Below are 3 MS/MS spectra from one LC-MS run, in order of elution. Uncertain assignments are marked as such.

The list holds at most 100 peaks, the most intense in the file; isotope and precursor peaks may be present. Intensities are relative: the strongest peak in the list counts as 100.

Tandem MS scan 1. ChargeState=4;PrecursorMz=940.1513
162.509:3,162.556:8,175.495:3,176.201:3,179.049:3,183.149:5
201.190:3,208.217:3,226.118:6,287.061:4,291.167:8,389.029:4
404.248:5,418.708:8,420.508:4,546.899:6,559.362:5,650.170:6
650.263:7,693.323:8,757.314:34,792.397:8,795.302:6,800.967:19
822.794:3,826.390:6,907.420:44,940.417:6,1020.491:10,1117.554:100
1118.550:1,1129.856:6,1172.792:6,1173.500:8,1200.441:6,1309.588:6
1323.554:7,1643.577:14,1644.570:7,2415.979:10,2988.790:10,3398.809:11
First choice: GAIPQTWEDPGHKDNDTGC[Carbamidomethyl]C[Carbamidomethyl]GDNDPIDVC[Carbamidomethyl]EIGSK
Reliability: 60%
Precursor neutral mass: 3756.576 Da
Peaks accounted for: 226.118 (internal-PQ); 291.167 (y3); 404.248 (y4); 693.323 (y6); 757.314 (internal-PQTWED); 792.397 (y7); 907.420 (y8); 1020.491 (y9); 1117.554 (y10); 1118.550 (y10 isotope)

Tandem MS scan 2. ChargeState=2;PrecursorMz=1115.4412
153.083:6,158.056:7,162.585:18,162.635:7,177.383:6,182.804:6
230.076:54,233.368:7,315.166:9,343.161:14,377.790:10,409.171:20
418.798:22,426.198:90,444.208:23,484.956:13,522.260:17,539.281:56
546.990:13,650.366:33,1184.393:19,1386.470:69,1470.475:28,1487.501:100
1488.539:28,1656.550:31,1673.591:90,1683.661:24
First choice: DNLTLWTSDQQDDEGGEGNN with a sodium ion in place of a proton (+21.982 Da) (unlocalised)
Reliability: 40%
Precursor neutral mass: 2228.868 Da
Peaks accounted for: 230.076 (b2); 315.166 (a3); 343.161 (b3); 426.198 (b4-H2O); 444.208 (b4); 539.281 (b5-H2O); 1184.393 (y11); 1386.470 (y13); 1470.475 (y14-NH3); 1487.501 (y14); 1656.550 (y15-NH3); 1673.591 (y15); 1683.661 (b14)

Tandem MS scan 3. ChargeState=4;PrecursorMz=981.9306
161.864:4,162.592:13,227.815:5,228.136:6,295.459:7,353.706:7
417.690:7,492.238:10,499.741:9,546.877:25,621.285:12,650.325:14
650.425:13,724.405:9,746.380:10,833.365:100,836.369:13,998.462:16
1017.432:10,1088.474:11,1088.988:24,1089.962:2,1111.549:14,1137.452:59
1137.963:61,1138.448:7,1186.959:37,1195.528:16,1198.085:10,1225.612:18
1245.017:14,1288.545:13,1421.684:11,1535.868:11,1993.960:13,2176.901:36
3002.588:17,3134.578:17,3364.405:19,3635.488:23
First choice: TLTHSAIC[Carbamidomethyl]NLNITLPVYS[Phospho]KESDS[Phospho]EQEPDEETSR at M+1
Reliability: 35%
Also possible: TLTHSAIC[Carbamidomethyl]NLNITLPVYSKES[Phospho]DS[Phospho]EQEPDEETSR at M+1, 25%; TLTHSAIC[Carbamidomethyl]NLNITLPVY[Phospho]SKESDS[Phospho]EQEPDEETSR at M+1, 10%; TLTHSAIC[Carbamidomethyl]NLNITLPVYS[Phospho]KES[Phospho]DSEQEPDEETSR at M+1, 5%
The doubt is over which residue is modified.
Protein match: Ankyrin-2b isoform X1 (ank2b, A0A6P6PQP8) | Precursor neutral mass: 3923.693 Da (M+1 peak)
Peaks accounted for (top candidate): 492.238 (y4); 499.741 (b9²⁺); 621.285 (y5); 724.405 (b7); 833.365 (y7); 998.462 (b9); 1111.549 (b10); 1137.452 (y19-H3PO4²⁺); 1137.963 (y19-H3PO4²⁺ isotope); 1225.612 (b11); 1288.545 (y11-H3PO4); 2176.901 (y18-H3PO4)

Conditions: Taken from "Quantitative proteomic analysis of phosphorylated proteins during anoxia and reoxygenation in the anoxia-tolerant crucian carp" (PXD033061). Sample species: Carassius carassius. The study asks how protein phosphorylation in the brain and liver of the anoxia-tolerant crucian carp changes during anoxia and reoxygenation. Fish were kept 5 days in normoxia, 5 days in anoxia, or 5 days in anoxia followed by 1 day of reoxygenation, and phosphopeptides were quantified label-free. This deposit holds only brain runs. Recorded for this sample: material: brain; extract: phosphopeptides (TiO2 enrichment). The sample was digested using trypsin. What were the spectra measured on? Q Exactive.